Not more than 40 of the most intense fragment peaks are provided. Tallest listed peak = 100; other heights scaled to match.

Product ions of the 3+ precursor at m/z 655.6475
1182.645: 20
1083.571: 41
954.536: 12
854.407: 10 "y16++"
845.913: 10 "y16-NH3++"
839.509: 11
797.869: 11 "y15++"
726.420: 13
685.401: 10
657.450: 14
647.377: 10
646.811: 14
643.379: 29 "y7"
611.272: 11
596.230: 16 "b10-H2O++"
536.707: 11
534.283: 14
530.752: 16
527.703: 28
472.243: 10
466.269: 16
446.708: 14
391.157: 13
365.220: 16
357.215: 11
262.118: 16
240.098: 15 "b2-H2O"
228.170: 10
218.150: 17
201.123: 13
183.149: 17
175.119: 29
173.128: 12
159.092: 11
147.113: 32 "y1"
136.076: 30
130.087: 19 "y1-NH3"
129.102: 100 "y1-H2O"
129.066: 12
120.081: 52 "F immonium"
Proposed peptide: EQLAQAMFDHIPVGVGSK and a calcium ion in place of two protons (+37.947 Da), position not fixed by the fragments, probability 0.40
Precursor neutral mass: 1963.921 Da

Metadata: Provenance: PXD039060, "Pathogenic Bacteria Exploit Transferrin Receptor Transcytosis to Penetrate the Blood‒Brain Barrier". The sample was obtained from Homo sapiens. Digestion: trypsin. The instrument in this experiment was Q Exactive HF; ions were fragmented by HCD.